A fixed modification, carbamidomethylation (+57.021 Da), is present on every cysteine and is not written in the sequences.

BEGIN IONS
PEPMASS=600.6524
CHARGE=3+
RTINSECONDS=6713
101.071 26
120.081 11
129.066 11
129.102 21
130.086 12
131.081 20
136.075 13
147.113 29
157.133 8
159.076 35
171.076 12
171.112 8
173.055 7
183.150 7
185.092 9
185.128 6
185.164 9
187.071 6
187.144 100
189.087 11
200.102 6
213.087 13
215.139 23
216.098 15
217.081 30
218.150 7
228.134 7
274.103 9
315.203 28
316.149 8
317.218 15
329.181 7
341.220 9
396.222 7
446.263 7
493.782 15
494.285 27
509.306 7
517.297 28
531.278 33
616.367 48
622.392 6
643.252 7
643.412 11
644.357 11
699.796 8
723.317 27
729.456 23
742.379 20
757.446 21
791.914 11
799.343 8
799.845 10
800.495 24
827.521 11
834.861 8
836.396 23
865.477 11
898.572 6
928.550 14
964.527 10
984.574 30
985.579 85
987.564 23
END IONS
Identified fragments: y1 = 147.113 | y6 = 723.317 | y7 = 836.396 | b4 = 396.222 | b5 = 509.306 | b6 = 622.392 | b9 = 865.477 | y1-18 = 129.102 | y1-17 = 130.086 | imm. Q = 101.071
Proposed peptide: NPAIILADGVIGQMMEK (90%)
Precursor error: +1.8 ppm
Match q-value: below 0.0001
Precursor neutral mass: 1798.935 Da
Further peaks fit a co-eluting peptide: TIGGIIIPDTAK, charge 2, m/z 599.86; its peaks: b2 = 215.139 | y2 = 218.150 | b4 = 329.181 | y5 = 531.278 | y6 = 644.357 | y7 = 757.446 | y10 = 984.574

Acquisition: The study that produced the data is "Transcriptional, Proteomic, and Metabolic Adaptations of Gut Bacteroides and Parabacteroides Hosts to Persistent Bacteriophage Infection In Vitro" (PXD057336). The protein sample was treated with trypsin for digestion. Recorded with HCD fragmentation (instrument: Orbitrap Exploris 480).